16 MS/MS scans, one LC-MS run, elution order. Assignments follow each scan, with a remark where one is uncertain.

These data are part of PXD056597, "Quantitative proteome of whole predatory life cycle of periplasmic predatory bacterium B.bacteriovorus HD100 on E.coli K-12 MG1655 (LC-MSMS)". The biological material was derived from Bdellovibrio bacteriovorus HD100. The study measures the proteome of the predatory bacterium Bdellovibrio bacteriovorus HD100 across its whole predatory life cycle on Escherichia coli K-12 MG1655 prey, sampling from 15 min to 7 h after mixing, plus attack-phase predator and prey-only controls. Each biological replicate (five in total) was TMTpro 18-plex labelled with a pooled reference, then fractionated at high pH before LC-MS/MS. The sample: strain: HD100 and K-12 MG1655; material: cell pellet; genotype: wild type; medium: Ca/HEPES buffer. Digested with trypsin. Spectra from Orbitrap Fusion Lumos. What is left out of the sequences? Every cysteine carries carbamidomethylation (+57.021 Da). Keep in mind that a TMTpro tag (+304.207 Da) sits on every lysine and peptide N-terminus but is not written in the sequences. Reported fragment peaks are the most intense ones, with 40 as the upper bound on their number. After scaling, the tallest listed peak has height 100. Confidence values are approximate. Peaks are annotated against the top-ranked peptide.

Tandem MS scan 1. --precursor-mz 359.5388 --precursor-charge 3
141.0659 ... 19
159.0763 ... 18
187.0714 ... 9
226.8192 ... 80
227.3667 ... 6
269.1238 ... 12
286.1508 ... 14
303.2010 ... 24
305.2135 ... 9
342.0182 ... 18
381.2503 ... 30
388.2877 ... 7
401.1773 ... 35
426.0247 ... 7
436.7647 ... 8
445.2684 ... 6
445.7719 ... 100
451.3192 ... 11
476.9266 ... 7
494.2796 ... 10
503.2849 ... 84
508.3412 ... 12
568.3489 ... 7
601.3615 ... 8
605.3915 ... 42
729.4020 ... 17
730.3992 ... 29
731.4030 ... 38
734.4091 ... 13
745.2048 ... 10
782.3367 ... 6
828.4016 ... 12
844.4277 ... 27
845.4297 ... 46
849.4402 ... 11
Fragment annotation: nothing assigned
Potential peptides: unassigned

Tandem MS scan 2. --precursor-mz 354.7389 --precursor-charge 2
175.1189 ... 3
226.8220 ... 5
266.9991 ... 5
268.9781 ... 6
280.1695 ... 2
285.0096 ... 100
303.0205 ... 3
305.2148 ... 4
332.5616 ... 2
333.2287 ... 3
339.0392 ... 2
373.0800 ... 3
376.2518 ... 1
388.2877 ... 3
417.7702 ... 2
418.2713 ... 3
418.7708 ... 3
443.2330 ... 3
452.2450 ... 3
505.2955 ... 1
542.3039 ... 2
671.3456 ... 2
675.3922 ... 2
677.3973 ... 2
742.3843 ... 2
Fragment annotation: nothing assigned
Potential peptides: none found

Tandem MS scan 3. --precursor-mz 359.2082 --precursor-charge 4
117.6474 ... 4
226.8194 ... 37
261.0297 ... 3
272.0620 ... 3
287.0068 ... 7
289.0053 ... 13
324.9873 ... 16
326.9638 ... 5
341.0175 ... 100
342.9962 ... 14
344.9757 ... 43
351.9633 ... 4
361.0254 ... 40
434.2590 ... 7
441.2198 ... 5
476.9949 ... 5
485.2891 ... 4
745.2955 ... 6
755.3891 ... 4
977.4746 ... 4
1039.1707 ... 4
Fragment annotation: nothing assigned
Potential peptides: unassigned

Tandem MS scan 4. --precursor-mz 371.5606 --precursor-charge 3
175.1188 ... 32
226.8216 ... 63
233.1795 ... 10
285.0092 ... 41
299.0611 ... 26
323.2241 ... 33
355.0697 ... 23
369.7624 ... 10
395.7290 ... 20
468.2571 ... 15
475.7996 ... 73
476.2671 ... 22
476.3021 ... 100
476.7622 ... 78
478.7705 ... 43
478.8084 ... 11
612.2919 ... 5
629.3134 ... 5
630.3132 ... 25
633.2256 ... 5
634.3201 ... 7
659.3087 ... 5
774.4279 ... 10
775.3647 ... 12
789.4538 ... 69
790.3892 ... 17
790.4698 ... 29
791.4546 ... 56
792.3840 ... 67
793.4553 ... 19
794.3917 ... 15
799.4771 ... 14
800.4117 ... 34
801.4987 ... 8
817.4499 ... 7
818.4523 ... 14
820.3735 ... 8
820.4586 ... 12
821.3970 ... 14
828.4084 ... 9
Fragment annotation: nothing assigned
Potential peptides: unknown

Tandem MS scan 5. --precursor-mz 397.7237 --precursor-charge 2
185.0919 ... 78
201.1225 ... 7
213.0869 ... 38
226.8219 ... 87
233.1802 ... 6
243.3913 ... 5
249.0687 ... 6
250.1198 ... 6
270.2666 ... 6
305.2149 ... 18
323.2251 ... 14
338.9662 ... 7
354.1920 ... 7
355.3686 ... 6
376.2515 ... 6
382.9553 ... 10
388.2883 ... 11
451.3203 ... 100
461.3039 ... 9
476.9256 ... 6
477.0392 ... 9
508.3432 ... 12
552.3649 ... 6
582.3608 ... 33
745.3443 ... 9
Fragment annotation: nothing assigned
Potential peptides: unidentified

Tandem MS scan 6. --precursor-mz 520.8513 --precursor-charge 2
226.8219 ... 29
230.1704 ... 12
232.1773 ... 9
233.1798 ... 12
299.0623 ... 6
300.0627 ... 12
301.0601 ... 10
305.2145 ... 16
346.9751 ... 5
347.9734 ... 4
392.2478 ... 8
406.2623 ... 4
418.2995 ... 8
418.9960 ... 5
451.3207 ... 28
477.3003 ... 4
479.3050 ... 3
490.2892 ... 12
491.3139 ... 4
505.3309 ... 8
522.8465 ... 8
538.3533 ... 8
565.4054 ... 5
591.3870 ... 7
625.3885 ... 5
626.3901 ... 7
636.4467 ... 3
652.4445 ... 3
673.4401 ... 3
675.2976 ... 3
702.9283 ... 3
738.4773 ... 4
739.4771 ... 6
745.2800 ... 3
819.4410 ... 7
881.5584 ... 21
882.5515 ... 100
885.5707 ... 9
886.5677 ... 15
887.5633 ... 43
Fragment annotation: nothing assigned
Potential peptides: unassigned

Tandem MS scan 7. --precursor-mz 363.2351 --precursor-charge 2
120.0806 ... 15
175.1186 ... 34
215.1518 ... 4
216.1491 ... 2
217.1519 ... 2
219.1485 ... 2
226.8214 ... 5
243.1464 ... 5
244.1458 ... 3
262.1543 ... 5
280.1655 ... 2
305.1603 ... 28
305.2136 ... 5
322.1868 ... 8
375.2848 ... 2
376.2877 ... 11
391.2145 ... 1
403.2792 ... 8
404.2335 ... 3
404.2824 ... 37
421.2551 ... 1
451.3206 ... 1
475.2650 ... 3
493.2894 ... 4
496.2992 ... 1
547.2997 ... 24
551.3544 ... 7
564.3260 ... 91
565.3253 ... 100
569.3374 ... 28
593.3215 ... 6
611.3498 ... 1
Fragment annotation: nothing assigned
Potential peptides: no peptide assigned

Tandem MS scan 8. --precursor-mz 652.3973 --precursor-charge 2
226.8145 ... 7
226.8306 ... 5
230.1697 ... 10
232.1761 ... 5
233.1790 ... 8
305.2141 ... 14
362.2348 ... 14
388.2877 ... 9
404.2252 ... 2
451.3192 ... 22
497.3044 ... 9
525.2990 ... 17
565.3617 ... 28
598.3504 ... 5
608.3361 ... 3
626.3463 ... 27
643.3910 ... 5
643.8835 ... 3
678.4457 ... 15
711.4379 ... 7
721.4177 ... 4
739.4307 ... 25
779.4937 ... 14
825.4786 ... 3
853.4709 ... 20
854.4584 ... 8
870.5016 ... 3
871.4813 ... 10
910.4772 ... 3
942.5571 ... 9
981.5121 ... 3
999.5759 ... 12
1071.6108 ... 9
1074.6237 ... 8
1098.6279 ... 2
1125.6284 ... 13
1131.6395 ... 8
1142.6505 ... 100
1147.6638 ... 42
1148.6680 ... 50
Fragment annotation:
- 451.3192: y1
- 779.4937: y5
- 942.5571: y6
- 362.2348: b1
- 525.2990: b2
- 853.4709: b6
- 497.3044: a2
- 825.4786: a6
- 643.3910: precursor-H2O++
- 643.8835: precursor-NH3++
- 305.2141: whole tag
Potential peptides:
- GYGSALK - doubtful, 30%

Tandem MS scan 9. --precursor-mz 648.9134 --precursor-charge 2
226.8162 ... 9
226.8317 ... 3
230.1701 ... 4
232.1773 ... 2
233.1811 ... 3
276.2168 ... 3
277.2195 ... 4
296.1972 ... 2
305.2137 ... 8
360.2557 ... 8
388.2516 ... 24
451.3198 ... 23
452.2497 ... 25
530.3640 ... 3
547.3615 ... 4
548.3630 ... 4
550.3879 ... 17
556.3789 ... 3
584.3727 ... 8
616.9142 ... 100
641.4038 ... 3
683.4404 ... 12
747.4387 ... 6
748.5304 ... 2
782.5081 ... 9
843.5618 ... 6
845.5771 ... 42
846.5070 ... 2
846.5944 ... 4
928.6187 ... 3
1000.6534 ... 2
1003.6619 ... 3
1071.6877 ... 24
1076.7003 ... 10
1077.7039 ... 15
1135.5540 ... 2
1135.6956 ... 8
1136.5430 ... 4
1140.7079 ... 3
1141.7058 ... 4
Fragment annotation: nothing assigned
Potential peptides: unidentified

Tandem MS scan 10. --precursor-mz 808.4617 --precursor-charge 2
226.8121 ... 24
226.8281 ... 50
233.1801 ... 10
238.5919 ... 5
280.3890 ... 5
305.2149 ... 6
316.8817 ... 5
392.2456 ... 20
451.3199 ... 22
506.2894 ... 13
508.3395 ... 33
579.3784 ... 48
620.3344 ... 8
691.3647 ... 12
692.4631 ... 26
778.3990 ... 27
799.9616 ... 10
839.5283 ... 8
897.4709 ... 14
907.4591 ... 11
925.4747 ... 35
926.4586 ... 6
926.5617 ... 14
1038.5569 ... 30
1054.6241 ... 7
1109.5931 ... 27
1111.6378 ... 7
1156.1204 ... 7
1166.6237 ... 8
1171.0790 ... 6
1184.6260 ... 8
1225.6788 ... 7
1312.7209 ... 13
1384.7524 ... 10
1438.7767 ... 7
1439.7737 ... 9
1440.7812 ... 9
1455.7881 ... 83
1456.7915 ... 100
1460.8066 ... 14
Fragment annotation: nothing assigned
Potential peptides: no confident match

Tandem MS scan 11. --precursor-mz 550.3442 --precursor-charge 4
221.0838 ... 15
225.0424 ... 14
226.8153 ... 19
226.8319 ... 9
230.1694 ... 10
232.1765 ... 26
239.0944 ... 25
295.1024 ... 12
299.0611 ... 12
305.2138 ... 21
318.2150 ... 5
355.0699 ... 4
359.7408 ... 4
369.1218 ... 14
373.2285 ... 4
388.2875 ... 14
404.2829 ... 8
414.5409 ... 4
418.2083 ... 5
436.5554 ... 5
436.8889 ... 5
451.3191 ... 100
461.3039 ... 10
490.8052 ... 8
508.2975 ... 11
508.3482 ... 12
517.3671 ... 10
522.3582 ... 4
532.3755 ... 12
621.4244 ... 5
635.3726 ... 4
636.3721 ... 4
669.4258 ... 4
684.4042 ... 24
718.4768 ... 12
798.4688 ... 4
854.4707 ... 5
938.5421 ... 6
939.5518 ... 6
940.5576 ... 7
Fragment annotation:
- 451.3191: y1
- 621.4244: y3
- 718.4768: y4
- 359.7408: y4++
- 404.2829: b1
- 517.3671: b2
- 684.4042: b7++
- 305.2138: whole tag
Potential peptides:
- VIDTSKDIPIGK - fairly confident, 95%
PTMs: only the fixed ones
Error: -1.2 ppm
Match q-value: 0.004
Species: Bdellovibrio bacteriovorus
Residues whose order the peaks leave open: D3-D7, I10-G11

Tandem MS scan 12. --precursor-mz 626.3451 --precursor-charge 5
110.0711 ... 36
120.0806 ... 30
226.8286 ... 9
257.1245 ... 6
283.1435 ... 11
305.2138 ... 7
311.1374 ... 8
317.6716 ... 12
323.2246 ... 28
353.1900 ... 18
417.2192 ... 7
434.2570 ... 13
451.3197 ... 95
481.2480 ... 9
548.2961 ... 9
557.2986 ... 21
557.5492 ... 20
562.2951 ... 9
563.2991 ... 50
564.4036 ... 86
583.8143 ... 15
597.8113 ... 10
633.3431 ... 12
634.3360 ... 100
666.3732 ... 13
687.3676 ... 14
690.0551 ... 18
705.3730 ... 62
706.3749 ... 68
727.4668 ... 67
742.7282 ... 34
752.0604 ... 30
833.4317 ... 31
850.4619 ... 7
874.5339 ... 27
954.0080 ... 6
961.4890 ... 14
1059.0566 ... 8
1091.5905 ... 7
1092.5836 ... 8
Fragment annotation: nothing assigned
Potential peptides: none found

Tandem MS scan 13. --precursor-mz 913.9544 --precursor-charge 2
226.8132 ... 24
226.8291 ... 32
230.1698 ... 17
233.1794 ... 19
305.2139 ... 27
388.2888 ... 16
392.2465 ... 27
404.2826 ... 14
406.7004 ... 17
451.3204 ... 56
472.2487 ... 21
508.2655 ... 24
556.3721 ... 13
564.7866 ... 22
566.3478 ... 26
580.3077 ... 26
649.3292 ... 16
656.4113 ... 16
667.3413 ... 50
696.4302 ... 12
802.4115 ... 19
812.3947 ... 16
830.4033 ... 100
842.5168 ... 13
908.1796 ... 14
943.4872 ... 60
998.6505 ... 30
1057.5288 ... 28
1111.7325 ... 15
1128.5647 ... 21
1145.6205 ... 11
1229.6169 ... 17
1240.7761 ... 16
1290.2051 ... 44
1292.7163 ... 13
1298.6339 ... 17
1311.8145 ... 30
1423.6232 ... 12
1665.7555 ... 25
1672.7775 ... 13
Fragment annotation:
- 508.2655: y3
- 1423.6232: y11
- 404.2826: b1
- 305.2139: whole tag
Potential peptides:
- VTTYTGNYDFWR - tentative, 55%
Probable second peptide in the scan: SGMSYINATSIAEIKDK, 3+, precursor 914.18. Ions: y1 451.3204, y2 566.3478, b3 580.3077, b4 667.3413, b5 830.4033, b6 943.4872, y3 998.6505, b7 1057.5288, y4 1111.7325, b8 1128.5647, b9 1229.6169, y5 1240.7761, y6 1311.8145

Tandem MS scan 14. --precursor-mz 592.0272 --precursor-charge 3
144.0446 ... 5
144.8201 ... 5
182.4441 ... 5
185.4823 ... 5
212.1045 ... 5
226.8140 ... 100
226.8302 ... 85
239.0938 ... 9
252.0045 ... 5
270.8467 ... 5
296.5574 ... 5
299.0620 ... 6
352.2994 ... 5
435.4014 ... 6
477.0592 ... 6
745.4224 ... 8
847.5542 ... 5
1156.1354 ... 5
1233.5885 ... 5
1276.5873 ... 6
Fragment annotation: nothing assigned
Potential peptides: no reliable match

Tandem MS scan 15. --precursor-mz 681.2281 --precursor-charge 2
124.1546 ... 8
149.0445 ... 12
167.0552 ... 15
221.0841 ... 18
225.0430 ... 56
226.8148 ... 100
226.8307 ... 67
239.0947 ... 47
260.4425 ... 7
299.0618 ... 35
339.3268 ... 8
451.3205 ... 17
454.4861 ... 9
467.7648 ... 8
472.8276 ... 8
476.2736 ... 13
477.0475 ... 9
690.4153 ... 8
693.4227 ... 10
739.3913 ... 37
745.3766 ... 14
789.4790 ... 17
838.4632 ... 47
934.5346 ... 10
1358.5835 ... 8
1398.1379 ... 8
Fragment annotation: nothing assigned
Potential peptides: no peptide assigned

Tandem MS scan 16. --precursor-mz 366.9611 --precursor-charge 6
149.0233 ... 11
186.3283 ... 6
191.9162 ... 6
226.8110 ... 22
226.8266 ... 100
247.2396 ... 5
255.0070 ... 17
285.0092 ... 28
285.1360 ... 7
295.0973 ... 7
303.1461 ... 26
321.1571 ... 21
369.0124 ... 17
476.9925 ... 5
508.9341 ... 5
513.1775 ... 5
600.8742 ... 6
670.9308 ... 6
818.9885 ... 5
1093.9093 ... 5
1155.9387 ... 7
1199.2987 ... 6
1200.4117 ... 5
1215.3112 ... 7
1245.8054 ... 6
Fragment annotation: nothing assigned
Potential peptides: no reliable match